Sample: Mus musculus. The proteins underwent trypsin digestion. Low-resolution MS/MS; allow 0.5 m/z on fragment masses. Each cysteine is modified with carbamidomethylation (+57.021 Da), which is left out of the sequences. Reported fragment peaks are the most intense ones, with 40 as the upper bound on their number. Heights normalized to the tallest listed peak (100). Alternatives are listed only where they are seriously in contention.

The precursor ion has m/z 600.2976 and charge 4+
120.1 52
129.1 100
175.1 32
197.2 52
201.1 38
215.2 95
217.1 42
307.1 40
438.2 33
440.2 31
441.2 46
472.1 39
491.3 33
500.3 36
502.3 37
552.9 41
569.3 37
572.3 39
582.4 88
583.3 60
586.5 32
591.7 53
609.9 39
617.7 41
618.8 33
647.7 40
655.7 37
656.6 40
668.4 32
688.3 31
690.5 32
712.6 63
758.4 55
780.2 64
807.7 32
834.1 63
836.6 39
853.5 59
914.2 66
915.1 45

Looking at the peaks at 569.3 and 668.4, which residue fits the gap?
Gap: 99.1 | Match: valine (V) | Residue mass: 99.1

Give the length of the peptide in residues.
Its length is 20 residues.

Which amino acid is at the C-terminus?
Arginine, written R.

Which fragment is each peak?
mz,ion
175.1,y1
440.2,y3
569.3,y4
668.4,y5
853.5,y7
591.7,y10^2
655.7,y11^2
712.6,y12^2
834.1,y14^2
914.2,y15^2
572.3,b5
215.2,a2

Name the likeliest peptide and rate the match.
EITDLCNELESLKNAVEHQR (confidence 0.99)

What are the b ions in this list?
b5.

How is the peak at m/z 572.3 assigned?
m/z 572.3 is due to b5, that is, the first 5 residues (EITDL), charge 1+.

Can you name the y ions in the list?
y1, y3, y4, y5, y7, y10, y11, y12, y14 and y15.

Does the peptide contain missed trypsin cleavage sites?
missed=1; after K13.